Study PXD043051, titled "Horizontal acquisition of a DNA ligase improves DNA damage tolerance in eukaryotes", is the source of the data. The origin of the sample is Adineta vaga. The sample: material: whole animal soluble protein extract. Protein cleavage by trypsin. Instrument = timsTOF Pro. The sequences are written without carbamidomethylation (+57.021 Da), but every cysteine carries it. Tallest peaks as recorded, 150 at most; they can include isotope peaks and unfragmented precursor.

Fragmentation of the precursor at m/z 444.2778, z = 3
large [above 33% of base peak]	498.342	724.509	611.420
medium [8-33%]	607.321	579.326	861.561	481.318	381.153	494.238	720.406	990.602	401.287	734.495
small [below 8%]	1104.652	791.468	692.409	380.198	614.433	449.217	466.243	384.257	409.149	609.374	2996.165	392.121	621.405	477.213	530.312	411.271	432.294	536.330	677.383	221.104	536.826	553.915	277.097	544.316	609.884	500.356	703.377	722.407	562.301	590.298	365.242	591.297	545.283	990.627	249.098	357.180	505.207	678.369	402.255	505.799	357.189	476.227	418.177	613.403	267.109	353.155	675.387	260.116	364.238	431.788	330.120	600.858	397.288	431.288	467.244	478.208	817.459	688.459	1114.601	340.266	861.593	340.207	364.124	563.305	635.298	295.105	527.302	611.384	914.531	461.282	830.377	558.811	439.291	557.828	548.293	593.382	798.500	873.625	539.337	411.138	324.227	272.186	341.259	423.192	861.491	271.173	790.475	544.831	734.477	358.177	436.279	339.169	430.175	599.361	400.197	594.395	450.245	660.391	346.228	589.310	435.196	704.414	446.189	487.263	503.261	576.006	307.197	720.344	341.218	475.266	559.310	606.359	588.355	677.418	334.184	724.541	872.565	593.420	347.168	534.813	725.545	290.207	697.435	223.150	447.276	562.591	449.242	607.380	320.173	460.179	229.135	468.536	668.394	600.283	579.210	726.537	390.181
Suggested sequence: LLNEHLIPLLR - 50%; or ILNEHLIPLLR - 50%
Measured neutral mass: 1329.812 Da
Assigned peaks, taking the likeliest candidate: 249.10 int EH-H2O, 267.11 int EH, 271.17 y2-NH3, 324.23 int LIP, 339.17 int LNE-H2O, 341.22 b3, 357.18 int LNE, 364.24 int HLI, 381.15 int NEH, 384.26 y3-NH3, 401.29 y3, 431.29 y7++, 431.79 y7++ 13C, 481.32 y4-NH3, 494.24 int LNEH, 498.34 y4, 544.32 y9-NH3++, 579.33 a5, 589.31 b5-H2O, 590.30 b5-NH3, 594.40 y5-NH3, 600.86 y10-NH3++, 607.32 b5, 609.37 y10++, 611.42 y5, 692.41 a6, 703.38 b6-NH3, 720.41 b6, 724.51 y6, 861.56 y7, 990.60 y8, 1104.65 y9